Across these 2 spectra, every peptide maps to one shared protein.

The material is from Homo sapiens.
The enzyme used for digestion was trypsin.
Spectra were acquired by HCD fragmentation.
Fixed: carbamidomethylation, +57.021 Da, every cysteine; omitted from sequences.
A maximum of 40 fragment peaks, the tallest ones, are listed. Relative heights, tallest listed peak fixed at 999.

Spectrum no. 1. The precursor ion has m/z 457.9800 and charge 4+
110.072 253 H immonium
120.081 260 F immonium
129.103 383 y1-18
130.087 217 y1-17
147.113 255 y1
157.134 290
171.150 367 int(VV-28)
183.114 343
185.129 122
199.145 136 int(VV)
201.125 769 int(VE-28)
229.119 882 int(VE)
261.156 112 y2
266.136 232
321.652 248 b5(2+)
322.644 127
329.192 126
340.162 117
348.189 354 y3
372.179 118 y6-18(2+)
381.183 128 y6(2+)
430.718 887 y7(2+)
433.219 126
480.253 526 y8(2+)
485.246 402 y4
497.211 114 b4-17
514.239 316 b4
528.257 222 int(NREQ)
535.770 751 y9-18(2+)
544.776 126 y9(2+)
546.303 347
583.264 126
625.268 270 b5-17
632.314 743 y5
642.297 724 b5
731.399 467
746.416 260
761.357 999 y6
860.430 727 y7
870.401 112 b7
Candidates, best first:
#1 NNREQVEVVEFHSNK (confident)

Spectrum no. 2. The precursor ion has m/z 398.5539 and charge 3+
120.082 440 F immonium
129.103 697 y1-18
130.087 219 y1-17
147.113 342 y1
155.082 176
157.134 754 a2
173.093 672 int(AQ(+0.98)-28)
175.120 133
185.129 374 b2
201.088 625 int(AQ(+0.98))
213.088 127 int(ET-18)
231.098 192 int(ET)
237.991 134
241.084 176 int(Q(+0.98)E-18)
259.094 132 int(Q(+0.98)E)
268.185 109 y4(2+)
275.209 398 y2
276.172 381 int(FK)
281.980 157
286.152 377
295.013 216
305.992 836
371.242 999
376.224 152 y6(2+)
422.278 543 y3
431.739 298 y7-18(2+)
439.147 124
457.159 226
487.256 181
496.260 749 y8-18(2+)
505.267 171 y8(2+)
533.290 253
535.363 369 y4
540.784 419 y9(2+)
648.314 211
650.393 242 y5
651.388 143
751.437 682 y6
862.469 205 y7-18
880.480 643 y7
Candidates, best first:
#1 LAQ(+0.98)ETDIFKK (confident)

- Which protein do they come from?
  40S small subunit processome assembly factor 1 (FSAF1, Q8NDD1).

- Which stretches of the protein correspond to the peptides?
  NNREQVEVVEFHSNK (123-137), LAQETDIFKK (231-240).

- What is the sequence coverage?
  9% of the sequence (25 out of 293 residues).